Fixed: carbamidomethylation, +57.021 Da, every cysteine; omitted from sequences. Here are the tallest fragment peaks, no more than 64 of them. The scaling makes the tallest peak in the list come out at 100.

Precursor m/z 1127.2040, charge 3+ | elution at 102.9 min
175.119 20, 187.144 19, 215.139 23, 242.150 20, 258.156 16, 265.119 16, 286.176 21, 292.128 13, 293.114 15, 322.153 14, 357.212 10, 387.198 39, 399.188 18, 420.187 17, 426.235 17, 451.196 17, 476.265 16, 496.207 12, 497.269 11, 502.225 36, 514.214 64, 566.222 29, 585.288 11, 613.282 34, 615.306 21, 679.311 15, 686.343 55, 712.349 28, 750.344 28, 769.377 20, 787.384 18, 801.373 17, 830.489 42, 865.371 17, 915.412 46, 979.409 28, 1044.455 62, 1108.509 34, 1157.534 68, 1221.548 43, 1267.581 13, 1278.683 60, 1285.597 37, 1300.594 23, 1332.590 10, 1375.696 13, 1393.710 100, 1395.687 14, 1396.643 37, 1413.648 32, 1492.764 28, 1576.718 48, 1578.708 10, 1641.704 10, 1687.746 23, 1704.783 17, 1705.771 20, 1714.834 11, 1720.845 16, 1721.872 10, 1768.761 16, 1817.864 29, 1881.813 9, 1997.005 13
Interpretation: TLAASAGSQPTAEDVVIQYQQLENDALDEM[Oxidation]R
Chance of being right: 99%
Formula: C141H227N39O55S
Monoisotopic mass: 3378.5885 Da
Intensity explained: 62%
Residues the ladder does not order: T1-L2, S5-Q9, P10-D14, V15-I17, Q18-Q21, L22-E23
Annotation:
mz,ion
1157.534,y10-CH4SO
514.214,int PTAED
1044.455,y9-CH4SO
686.343,y6-CH4SO
1576.718,y13-CH4SO
915.412,y8-CH4SO
1221.548,y10
387.198,y3-CH4SO
1285.597,y11-CH4SO
502.225,y4-CH4SO
613.282,int PTAEDV
566.222,y4
1817.864,y15-CH4SO
750.344,y6
979.409,y8
215.139,b2
1300.594,b14
286.176,b3
615.306,y5-CH4SO
769.377,b9-H2O
175.119,y1
187.144,a2
787.384,b9
399.188,int PTAE
420.187,int QYQ
426.235,b5-H2O
1704.783,y14-CH4SO
801.373,y7-CH4SO
451.196,y3
865.371,y7
258.156,y2-CH4SO
1768.761,y14
679.311,y5
322.153,y2
497.269,b6-H2O
1721.872,b18-H2O
357.212,b4

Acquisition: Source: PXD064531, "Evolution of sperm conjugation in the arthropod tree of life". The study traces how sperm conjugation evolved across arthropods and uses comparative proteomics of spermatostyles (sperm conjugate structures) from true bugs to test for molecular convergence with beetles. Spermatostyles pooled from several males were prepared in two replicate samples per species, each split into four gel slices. Recorded for this sample: organism: Cuerna striata; material: spermatostyles (pooled from several males); extract: SDS-PAGE gel slice, in-gel tryptic digest; fraction: gel slice 4. Digestion protease: trypsin. The spectra were recorded on Orbitrap Fusion Lumos.